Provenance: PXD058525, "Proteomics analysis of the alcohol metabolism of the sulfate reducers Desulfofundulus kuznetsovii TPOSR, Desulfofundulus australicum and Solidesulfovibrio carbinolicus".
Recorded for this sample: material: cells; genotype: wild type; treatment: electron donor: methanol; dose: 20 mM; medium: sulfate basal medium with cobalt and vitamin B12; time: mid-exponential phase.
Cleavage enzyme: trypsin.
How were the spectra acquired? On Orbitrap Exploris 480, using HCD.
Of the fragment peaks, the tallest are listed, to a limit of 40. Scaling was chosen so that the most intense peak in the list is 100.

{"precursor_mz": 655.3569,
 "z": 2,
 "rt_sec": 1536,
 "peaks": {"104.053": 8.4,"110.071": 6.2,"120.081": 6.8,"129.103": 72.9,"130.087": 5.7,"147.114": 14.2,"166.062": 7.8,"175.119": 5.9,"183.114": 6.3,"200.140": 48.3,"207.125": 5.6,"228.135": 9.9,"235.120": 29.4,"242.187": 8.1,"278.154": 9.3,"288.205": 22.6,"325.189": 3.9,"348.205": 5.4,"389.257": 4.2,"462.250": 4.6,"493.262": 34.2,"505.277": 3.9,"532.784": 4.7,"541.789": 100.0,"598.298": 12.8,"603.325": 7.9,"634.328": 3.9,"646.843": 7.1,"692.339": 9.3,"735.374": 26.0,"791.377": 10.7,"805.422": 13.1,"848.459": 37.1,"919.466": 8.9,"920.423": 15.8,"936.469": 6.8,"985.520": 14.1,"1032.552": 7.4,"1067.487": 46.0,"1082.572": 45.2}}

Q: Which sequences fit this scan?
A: NLPHITENLMK
Conf.: very strong

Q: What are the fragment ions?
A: imm M = 104.053, imm H = 110.071, y1-H2O+ = 129.103, y1-NH3+ = 130.087, y1+ = 147.114, a2+ = 200.140, int(PH-CO) = 207.125, b2+ = 228.135, int(PH) = 235.120, y2+ = 278.154, b3+ = 325.189, int(LPH) = 348.205, b4+ = 462.250, y8++ = 493.262, y9-H2O++ = 532.784, y9++ = 541.789, y5+ = 634.328, precursor-NH3++ = 646.843, int(PHITEN) = 692.339, y6+ = 735.374, b7+ = 805.422, y7+ = 848.459, b8+ = 919.466, y8+ = 985.520, b9+ = 1032.552, y9+ = 1082.572

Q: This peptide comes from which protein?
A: uroporphyrinogen-III C-methyltransferase (cobA, A0A4P6HFI2, Solidesulfovibrio carbinolicus), residues 175 to 185.

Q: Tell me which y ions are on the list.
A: y1, y2, y5, y6, y7, y8 and y9.

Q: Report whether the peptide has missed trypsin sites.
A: None.

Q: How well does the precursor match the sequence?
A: The theoretical m/z is 655.3503, which gives an error of +10.1 ppm.